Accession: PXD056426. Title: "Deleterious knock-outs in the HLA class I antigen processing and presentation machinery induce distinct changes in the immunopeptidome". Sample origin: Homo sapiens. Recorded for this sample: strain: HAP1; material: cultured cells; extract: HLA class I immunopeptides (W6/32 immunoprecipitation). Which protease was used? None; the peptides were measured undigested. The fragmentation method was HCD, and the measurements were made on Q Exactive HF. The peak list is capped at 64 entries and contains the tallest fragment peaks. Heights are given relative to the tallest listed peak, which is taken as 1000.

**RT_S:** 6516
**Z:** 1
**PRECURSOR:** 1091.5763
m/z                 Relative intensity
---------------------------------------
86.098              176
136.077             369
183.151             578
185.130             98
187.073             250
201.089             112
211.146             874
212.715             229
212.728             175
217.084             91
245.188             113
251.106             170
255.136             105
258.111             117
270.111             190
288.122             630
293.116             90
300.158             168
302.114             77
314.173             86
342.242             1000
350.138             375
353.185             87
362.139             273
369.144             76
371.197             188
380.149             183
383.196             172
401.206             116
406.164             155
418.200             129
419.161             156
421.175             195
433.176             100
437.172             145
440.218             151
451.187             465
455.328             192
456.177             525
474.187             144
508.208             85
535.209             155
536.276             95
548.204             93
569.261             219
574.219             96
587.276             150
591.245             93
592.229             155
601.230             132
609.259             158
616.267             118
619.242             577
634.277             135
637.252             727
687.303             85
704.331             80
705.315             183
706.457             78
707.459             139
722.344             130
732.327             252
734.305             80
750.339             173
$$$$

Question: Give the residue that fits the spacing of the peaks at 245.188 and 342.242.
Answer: The separation is 97.054, consistent with proline (P) at residue mass 97.053.

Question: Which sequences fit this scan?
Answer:
* GEYSEAIPIL - high

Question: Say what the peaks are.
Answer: 342.242 (y(3)) | 637.252 (b(6)) | 288.122 (internal-SEA) | 619.242 (b(6)-H2O) | 451.187 (internal-YSEA) | 350.138 (b(3)) | 136.077 (Imm-Y) | 362.139 (internal-EYS-H2O) | 732.327 (b(7)-H2O) | 187.073 (b(2)) | 455.328 (y(4)) | 270.111 (internal-SEA-H2O) | 380.149 (internal-EYS) | 86.098 (Imm-L/I) | 750.339 (b(7)) | 609.259 (a(6)) | 437.172 (b(4)) | 722.344 (a(7)) | 401.206 (internal-SEAI) | 245.188 (y(2)) | 548.204 (b(5)-H2O) | 314.173 (internal-EAI)

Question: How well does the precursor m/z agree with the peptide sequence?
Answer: The theoretical m/z is 1091.5619, which gives an error of +13.2 ppm.

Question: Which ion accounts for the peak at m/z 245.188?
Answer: The signal at m/z 245.188 corresponds to y(2), namely the last 2 residues (IL), charge 1+.

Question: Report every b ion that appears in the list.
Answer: b2, b3, b4, b6 and b7.